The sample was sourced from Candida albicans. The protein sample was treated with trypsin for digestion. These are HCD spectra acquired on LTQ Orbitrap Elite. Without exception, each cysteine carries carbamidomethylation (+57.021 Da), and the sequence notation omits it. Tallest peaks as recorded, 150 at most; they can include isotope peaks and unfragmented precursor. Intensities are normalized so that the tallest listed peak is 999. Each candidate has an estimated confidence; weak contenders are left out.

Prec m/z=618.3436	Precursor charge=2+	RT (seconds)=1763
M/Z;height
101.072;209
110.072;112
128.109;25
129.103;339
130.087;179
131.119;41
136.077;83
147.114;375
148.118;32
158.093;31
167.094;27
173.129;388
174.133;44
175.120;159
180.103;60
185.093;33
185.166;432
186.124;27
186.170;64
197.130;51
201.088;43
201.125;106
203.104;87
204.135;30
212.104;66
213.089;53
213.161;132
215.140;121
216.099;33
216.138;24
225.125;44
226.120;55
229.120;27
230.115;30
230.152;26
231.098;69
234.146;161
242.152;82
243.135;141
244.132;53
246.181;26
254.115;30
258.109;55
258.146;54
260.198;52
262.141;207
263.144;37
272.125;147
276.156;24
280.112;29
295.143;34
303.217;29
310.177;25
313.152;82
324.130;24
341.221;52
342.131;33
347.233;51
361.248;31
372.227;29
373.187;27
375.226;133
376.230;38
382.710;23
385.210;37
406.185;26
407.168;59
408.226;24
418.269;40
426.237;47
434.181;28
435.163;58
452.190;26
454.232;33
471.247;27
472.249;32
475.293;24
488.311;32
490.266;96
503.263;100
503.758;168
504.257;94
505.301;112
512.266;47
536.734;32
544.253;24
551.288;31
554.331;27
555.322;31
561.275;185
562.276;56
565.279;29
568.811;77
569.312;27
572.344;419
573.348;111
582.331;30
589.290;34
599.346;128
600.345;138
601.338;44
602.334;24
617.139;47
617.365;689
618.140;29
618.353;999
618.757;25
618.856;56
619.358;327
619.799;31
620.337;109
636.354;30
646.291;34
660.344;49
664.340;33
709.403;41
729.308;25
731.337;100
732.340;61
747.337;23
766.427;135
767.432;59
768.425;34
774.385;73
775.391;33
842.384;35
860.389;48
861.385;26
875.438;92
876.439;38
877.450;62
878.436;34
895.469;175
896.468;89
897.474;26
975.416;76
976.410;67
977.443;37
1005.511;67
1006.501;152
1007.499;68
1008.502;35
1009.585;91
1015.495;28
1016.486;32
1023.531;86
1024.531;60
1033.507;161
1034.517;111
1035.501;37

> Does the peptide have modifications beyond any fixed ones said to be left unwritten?
None.

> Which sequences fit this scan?
VLQEGHPNTLK
Confidence in the match: 0.99

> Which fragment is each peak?
- 147.114: y1
- 260.198: y2
- 361.248: y3
- 475.293: y4
- 572.344: y5
- 709.403: y6
- 766.427: y7
- 895.469: y8
- 1023.531: y9
- 512.266: y9^2
- 568.811: y10^2
- 213.161: b2
- 341.221: b3
- 664.340: b6
- 875.438: b8
- 129.103: y1-H2O
- 130.087: y1-NH3
- 554.331: y5-H2O
- 555.322: y5-NH3
- 877.450: y8-H2O
- 878.436: y8-NH3
- 1005.511: y9-H2O
- 1006.501: y9-NH3
- 503.263: y9-H2O^2
- 503.758: y9-NH3^2
- 185.166: a2
- 636.354: a6
- 295.143: internal-PNT-H2O
- 313.152: internal-PNT
- 324.130: internal-EGH
- 406.185: internal-GHPN
- 426.237: internal-PNTL
- 452.190: internal-QEGH
- 101.072: Imm-Q
- 110.072: Imm-H
- 148.118: y1 M+1
- 186.170: a2 M+1
- 504.257: y9-NH3^2 M+1
- 569.312: y10^2 M+1
- 573.348: y5 M+1
- 767.432: y7 M+1
- 876.439: b8 M+1
- 896.468: y8 M+1
- 897.474: y8 M+2
- 1007.499: y9-NH3 M+1
- 1008.502: y9-NH3 M+2
- 1024.531: y9 M+1

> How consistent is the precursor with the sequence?
Calculation gives m/z 618.3408, hence an error of +4.6 ppm.